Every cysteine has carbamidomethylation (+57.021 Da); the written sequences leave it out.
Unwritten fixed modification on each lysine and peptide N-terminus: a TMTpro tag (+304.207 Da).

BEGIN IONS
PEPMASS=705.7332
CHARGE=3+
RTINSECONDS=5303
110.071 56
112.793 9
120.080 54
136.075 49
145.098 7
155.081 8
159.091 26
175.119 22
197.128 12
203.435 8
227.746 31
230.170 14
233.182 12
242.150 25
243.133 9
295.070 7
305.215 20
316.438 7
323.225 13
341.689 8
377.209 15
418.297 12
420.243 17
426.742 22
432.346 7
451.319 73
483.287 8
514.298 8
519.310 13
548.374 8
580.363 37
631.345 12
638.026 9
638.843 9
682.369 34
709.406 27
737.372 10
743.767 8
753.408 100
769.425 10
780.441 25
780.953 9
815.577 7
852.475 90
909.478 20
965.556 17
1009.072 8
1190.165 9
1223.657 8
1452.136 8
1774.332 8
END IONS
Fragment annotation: Imm-Y (136.075); LQ internal (242.150); LE internal (243.133); cleaved tag (305.215); b1 (420.243); y1 (451.319); b2 (519.310); y2 (580.363); b3 (682.369); y3 (709.406); b4 (753.408); y4 (780.441); b5 (852.475); y5 (909.478); b6 (965.556)
Interpretation: DVYAVLQLEAEEK, 0.99
Theoretical neutral mass: 2114.1756 Da; Error: +1.0 ppm; Neutral mass: 2114.178 Da; Residues whose order the peaks leave open: Q7-L8

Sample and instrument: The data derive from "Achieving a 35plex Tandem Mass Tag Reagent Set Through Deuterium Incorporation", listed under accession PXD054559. Source species: Homo sapiens. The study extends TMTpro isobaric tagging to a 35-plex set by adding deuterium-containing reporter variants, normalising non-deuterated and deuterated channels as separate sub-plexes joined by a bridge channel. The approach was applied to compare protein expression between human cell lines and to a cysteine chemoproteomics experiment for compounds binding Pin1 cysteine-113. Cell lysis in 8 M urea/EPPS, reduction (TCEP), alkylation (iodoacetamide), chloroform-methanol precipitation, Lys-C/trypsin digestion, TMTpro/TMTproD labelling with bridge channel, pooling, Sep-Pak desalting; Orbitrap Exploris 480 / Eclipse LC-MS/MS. Sample conditions: material: cells. enzyme=trypsin. Fragmentation | HCD.